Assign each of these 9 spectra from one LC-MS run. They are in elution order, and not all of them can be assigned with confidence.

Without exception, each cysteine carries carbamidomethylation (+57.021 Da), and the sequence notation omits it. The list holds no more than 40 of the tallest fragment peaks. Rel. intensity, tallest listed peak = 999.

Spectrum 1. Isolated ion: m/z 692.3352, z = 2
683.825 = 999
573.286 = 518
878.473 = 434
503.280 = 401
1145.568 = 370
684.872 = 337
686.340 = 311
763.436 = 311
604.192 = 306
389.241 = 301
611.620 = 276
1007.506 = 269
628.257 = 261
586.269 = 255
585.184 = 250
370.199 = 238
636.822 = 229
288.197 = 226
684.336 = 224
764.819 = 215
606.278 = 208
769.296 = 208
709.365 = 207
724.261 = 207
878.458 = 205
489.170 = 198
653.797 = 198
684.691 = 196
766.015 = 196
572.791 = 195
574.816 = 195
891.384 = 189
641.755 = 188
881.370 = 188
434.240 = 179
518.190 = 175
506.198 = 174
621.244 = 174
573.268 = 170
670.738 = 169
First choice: Q(-nh3)QHEDFINTIR (0.25); QQ(-nh3)HEDFINTIR (0.15); other (0.60)
Too few site-determining ions to place the modification firmly.
Assigned peaks under the best match: y2 at 288.20; y3 at 389.24; b4-NH3 at 489.17; y4 at 503.28; b4 at 506.20; y9²⁺ at 572.79; b5-NH3 at 604.19; y10²⁺ at 636.82; p-NH3²⁺ at 683.83; y6 at 763.44; y7 at 878.47; b7 at 881.37; y8 at 1007.51

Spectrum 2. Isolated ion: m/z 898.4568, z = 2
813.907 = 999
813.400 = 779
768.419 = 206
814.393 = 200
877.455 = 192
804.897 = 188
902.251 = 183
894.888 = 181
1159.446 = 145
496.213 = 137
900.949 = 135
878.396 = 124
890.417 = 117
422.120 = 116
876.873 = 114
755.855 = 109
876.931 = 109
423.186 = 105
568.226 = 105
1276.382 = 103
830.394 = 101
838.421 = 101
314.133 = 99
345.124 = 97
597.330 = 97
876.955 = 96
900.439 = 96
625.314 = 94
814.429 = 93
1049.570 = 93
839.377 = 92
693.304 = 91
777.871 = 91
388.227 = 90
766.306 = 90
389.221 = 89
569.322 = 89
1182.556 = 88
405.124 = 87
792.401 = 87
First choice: VAPESLKTYQTFPSGK(carb) (0.20); VAPESLK(carb)TYQTFPSGK (0.10); other (0.70)
Too few site-determining ions to place the modification firmly.
Assigned peaks under the best match: b6 at 597.33; y14-NH3²⁺ at 804.90; y14²⁺ at 813.40; y14²⁺ iso1 at 813.91; y10-NH3 at 1182.56

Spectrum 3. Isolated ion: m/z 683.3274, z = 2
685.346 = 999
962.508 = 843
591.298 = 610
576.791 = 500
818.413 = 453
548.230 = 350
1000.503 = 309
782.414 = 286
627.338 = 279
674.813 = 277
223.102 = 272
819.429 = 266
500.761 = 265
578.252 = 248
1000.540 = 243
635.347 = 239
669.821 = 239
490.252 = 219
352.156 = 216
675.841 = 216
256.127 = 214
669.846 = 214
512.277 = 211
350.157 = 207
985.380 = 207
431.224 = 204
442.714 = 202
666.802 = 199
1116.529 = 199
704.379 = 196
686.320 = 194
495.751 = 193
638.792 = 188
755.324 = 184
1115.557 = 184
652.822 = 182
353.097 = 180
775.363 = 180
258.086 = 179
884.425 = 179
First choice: SYN(-nh3)VTNLTDDLK (0.35); other (0.65)
Assigned peaks: y4 at 490.25; y9-H2O²⁺ at 500.76; b5 at 548.23; y5 at 591.30; p-NH3²⁺ at 674.81; y6 at 704.38; b7 at 775.36; y7 at 818.41; y9-H2O at 1000.54; y10 at 1115.56

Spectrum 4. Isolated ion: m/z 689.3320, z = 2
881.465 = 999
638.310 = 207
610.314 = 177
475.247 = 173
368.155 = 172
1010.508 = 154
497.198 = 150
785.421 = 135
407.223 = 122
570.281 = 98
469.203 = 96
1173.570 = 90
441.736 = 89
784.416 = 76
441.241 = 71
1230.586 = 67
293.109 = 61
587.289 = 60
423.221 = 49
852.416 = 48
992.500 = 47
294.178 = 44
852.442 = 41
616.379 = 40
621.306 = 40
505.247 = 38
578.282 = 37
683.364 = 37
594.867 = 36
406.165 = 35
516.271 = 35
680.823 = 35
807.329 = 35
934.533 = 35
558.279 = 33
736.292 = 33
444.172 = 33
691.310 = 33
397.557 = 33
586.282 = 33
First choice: FGYEPTIYYPK (0.99)
Assigned peaks: YE internal at 293.11; b3 at 368.16; y3 at 407.22; y7²⁺ at 441.24; a4 at 469.20; PTIY internal at 475.25; b4 at 497.20; y4 at 570.28; y9-H2O²⁺ at 578.28; y9²⁺ at 587.29; PTIYY internal at 638.31; p-NH3²⁺ at 680.82; y5 at 683.36; y6 at 784.42; y7 at 881.47; y8-H2O at 992.50; y8 at 1010.51; y9 at 1173.57; y10 at 1230.59

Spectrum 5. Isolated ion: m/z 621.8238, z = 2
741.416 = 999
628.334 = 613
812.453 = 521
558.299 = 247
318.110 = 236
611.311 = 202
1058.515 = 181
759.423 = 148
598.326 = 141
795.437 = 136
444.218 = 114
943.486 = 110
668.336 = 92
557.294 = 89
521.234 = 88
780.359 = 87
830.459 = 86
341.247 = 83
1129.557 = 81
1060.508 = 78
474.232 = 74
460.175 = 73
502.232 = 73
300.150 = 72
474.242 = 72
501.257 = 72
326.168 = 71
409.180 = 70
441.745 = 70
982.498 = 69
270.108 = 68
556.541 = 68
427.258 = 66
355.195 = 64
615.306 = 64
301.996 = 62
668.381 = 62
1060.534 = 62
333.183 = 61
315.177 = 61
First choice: LADMALALE(-h2o)SAR (0.60); LADMALALES(-h2o)AR (0.30)
Too few site-determining ions to place the modification firmly.
Assigned peaks under the best match: b3 at 300.15; y3-H2O at 315.18; ADM internal at 318.11; y3 at 333.18; y4 at 444.22; a5 at 474.23; b5 at 502.23; y5 at 557.29; y6-NH3 at 611.31; b6 at 615.31; y6 at 628.33; b7-H2O at 668.34; y7 at 741.42; y8-NH3 at 795.44; y8 at 812.45; y9 at 943.49; y10 at 1058.52; y11 at 1129.56

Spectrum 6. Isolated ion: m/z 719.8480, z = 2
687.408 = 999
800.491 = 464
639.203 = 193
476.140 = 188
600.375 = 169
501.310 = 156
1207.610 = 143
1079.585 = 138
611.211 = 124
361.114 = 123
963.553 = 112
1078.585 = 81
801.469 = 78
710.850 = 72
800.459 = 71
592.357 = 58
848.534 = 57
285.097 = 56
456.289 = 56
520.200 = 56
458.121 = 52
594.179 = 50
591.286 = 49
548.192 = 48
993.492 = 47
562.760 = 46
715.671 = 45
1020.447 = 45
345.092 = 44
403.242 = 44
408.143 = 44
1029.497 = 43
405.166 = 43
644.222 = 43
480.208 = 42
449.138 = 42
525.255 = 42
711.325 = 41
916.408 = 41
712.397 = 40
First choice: CAEDYLSVVLNR (0.99)
Assigned peaks: b3 at 361.11; b4 at 476.14; y4 at 501.31; y5 at 600.38; a5 at 611.21; b5 at 639.20; y6 at 687.41; y7 at 800.49; y8 at 963.55; y9 at 1078.59; y10 at 1207.61

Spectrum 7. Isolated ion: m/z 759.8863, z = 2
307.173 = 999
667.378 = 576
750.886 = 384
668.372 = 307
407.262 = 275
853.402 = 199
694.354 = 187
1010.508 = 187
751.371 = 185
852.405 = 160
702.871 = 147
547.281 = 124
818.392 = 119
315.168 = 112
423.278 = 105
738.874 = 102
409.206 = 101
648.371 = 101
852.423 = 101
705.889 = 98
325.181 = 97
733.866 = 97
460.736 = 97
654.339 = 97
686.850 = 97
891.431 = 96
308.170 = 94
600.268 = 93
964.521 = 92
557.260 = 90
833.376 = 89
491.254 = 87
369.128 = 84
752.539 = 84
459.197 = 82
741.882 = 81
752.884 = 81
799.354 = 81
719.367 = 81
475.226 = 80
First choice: NPLTT(-h2o)VEDPYLFK (0.70); NPLT(-h2o)TVEDPYLFK (0.15)
Too few site-determining ions to place the modification firmly.
Assigned peaks under the best match: b3-H2O at 307.17; b3 at 325.18; y3 at 407.26; b4-NH3 at 409.21; b5-H2O at 491.25; y9²⁺ at 547.28; y11²⁺ at 654.34; y5 at 667.38; y12-NH3²⁺ at 694.35; y12²⁺ at 702.87; b7-H2O at 719.37; p-H2O²⁺ at 750.89; p-NH3²⁺ at 751.37; b8 at 852.41; y8 at 1010.51

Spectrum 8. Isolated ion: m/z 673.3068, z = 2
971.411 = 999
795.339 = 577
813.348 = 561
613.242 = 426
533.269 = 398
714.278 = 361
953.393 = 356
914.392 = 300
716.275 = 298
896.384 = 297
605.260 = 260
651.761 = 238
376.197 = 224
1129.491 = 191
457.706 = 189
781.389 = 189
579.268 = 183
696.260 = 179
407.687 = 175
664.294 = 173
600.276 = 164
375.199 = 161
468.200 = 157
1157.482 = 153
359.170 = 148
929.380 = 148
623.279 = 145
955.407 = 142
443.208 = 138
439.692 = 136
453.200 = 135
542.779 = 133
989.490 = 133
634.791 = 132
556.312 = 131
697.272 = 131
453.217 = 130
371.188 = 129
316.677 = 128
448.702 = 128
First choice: DHSLCTVTGWGL (0.99)
Assigned peaks: y3 at 375.20; b8-H2O²⁺ at 448.70; b4 at 453.22; b8²⁺ at 457.71; y5 at 533.27; b5 at 613.24; p-H2O²⁺ at 664.29; b6-H2O at 696.26; b6 at 714.28; b7-H2O at 795.34; b7 at 813.35; b8-H2O at 896.38; b8 at 914.39; b9-H2O at 953.39; b9 at 971.41; a10 at 1129.49; b10 at 1157.48

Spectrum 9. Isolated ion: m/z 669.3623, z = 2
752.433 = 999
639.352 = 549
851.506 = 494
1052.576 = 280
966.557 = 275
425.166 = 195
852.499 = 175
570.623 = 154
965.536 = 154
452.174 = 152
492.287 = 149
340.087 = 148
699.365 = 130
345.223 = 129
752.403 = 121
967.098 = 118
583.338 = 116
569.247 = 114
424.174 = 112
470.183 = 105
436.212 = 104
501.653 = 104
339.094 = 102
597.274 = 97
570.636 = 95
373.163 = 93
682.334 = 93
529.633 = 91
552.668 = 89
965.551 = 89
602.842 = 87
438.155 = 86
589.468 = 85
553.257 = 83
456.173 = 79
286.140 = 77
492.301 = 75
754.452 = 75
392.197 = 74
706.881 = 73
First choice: N(deam)GLSNVLFFGLR (0.98)
Assigned peaks: b3 at 286.14; y3 at 345.22; b4 at 373.16; b5-NH3 at 470.18; y4 at 492.29; b6-NH3 at 569.25; y10²⁺ at 583.34; y11-H2O²⁺ at 602.84; y5 at 639.35; b7-NH3 at 682.33; b7 at 699.37; y6 at 752.43; y7 at 851.51; y8 at 965.55; y9 at 1052.58

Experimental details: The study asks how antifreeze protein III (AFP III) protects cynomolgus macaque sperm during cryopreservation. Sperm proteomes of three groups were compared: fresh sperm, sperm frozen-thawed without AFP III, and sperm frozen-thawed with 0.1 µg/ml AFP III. Sample conditions: organism: Macaca fascicularis; material: sperm. The peptides result from digestion with trypsin. Instrument used: timsTOF Pro.